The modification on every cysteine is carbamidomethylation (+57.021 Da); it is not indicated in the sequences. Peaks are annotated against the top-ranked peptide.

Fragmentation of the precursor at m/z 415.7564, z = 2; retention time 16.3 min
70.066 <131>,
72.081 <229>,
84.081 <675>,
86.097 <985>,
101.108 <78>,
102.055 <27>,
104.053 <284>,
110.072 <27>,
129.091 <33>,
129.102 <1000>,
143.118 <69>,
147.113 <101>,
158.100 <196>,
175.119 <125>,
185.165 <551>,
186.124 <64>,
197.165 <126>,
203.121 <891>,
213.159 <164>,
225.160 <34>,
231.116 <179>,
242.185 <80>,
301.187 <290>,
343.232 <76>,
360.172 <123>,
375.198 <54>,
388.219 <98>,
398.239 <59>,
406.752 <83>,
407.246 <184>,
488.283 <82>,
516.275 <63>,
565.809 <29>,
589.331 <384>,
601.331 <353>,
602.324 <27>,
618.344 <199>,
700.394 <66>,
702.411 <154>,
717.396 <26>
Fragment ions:
175.119  y1
375.198  y3
488.283  y4
589.331  y5
702.411  y6
242.185  b2
343.232  b3
225.160  b2-NH3
101.108  a1
406.752  p-H2O 2+
407.246  p-NH3 2+
84.081  immonium K-NH3
86.097  immonium L/I
102.055  immonium E
What it could be:
1) KLTLAER	0.90
Mods: none; Elemental formula: C36H67N11O11; Explained intensity: 36%; Cleavages seen: 5 of 6; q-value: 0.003; Observed mass: 829.498 Da; Order not shown by the fragments: A5-E6

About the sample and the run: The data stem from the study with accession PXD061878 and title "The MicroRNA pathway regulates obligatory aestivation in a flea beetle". Derived from Psylliodes chrysocephalus. Sample details: material: whole body, adult females (pool of 4). The protein sample was treated with trypsin for digestion. Spectra from Q Exactive, fragmentation method HCD.